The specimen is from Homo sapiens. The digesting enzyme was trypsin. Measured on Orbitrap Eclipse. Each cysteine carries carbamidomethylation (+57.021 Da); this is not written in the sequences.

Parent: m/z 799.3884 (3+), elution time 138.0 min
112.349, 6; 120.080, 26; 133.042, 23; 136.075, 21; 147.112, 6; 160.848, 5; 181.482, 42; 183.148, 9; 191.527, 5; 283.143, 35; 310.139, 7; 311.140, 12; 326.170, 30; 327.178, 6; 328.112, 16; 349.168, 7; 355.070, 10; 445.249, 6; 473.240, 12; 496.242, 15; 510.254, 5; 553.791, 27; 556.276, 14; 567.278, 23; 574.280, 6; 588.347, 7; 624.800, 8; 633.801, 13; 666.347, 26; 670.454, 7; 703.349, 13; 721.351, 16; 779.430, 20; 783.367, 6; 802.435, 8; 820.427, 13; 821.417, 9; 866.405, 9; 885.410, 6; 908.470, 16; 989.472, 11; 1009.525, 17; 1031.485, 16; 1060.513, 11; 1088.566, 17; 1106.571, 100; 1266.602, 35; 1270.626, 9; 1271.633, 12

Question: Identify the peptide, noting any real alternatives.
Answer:
1. FYPLDFTFVCPTEIVAFSDK | secure, 99%

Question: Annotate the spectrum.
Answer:
147.11  y1
349.17  y3
496.24  y4
567.28  y5
666.35  y6
779.43  y7
908.47  y8
1009.53  y9
1106.57  y10
553.79  y10++
1266.60  y11
633.80  y11++
311.14  b2
783.37  b6
1031.49  b8
1088.57  y10-H2O
624.80  y11-H2O++
866.41  b7-H2O
283.14  a2
326.17  int. PLD
473.24  int. PLDF
721.35  int. PLDFTF
120.08  immonium F
133.04  immonium C(cam)
136.08  immonium Y

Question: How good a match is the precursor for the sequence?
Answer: Error -0.5 ppm vs. calculated m/z 799.3888.

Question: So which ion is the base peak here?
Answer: Ion y10 is the peak at m/z 1106.571: the last 10 residues (PTEIVAFSDK), charge 1+.

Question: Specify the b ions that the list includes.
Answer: b2, b6 and b8.